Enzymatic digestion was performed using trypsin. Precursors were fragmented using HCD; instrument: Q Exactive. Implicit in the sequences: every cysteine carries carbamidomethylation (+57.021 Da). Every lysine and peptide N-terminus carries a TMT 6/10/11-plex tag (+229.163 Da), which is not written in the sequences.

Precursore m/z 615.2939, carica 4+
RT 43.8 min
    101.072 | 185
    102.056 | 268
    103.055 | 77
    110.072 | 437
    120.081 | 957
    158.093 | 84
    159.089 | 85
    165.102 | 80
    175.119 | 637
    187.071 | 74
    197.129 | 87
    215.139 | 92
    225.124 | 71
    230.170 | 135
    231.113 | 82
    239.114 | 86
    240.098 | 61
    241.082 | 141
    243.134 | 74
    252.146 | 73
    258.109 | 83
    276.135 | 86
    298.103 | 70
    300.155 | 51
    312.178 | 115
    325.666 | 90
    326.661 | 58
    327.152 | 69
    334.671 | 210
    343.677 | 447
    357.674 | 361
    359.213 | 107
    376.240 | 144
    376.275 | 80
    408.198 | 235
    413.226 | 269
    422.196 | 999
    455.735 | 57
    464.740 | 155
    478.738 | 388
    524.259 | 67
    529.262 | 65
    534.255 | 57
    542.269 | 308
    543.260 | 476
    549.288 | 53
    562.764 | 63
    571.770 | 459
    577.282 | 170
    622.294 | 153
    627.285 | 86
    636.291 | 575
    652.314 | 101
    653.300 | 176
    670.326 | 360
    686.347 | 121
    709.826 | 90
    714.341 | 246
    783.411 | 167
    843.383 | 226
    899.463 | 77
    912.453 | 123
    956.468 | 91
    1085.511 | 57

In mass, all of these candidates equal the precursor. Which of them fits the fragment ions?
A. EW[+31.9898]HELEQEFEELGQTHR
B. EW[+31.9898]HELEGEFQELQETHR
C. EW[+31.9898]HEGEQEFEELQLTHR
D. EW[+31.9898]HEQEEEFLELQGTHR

Choose B, EW[+31.9898]HELEGEFQELQETHR.

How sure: 90%
Marked peaks: [(422.196, "b4²⁺"), (120.081, "immonium F"), (175.119, "y1"), (636.291, "b8²⁺"), (543.260, "b6²⁺"), (571.770, "b7²⁺"), (110.072, "immonium H"), (478.738, "b5²⁺"), (357.674, "b3²⁺"), (670.326, "y5"), (542.269, "y4"), (413.226, "y3"), (102.056, "immonium E"), (714.341, "b3"), (843.383, "b4"), (101.072, "immonium Q"), (653.300, "y5-NH3"), (577.282, "b2"), (783.411, "y6"), (230.170, "tag ion"), (912.453, "y7"), (686.347, "a3"), (312.178, "y2"), (359.213, "b1"), (652.314, "y5-H2O"), (215.139, "internal EL-CO"), (956.468, "b5"), (709.826, "b9²⁺"), (239.114, "internal TH"), (627.285, "b8-H2O²⁺"), (276.135, "internal FQ"), (158.093, "y1-NH3"), (258.109, "internal QE"), (187.071, "internal EG"), (243.134, "internal EL"), (225.124, "internal EL-H2O"), (327.152, "y5-NH3²⁺"), (524.259, "y4-H2O"), (562.764, "b7-H2O²⁺"), (240.098, "internal QE-H2O"), (326.661, "y5-H2O²⁺"), (1085.511, "b6"), (534.255, "b6-H2O²⁺"), (549.288, "a2"), (300.155, "internal LEG")]